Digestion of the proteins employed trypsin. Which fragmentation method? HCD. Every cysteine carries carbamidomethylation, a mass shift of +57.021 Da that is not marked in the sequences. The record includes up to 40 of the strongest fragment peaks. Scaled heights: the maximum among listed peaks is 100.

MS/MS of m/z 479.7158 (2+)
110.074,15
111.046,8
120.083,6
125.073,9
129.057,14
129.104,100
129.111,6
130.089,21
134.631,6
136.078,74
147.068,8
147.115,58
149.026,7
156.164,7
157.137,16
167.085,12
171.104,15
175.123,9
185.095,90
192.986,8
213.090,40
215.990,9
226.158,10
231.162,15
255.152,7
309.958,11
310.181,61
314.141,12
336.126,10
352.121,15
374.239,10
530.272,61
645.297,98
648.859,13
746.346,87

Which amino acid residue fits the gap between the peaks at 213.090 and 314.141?
Taking the difference yields 101.051, in agreement with threonine (T), residue mass 101.048.

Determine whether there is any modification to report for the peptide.
Yes, specifically deamidation on N4.

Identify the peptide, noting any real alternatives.
DPTN[Deamidated]GYYK
How sure: 0.99
Other contenders: none close

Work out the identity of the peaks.
129.10: y1-H2O, 130.09: y1-NH3, 136.08: imm Y, 147.12: y1, 185.10: a2, 213.09: b2, 310.18: y2, 314.14: b3, 336.13: internal N[Deamidated]GY, 530.27: y4, 645.30: y5, 746.35: y6